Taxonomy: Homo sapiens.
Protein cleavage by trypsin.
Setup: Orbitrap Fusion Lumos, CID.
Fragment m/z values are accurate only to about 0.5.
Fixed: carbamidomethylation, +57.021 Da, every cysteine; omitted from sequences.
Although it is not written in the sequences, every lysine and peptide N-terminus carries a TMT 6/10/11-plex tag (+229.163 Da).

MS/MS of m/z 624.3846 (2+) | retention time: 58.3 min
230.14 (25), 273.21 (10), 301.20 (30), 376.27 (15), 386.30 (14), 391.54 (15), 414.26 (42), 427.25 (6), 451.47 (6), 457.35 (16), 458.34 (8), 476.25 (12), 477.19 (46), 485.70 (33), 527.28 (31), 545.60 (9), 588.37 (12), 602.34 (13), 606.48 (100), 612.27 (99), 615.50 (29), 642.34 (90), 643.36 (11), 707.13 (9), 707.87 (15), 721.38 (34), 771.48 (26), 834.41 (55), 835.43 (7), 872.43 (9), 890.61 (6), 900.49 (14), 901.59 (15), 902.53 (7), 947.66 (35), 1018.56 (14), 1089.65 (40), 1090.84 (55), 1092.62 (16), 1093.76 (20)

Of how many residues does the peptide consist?
The peptide is 7 residues long.

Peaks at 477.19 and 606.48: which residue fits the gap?
A residue mass of 129.04, that of glutamate (E), matches the observed gap of 129.29.

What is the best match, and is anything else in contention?
- AILDETK (prob. 0.99)

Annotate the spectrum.
y1 376.27, y2 477.19, y3 606.48, y4 721.38, y5 834.41, y6 947.66, b1 301.20, b2 414.26, b3 527.28, b4 642.34, b5 771.48, b6 872.43, y3-H2O 588.37, a1 273.21, a2 386.30, p-H2O++ 615.50, b4 13C 643.36, y5 13C 835.43

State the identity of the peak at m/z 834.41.
The peak at m/z 834.41 is the ion y5, which here means the last 5 residues (LDETK), charge 1+.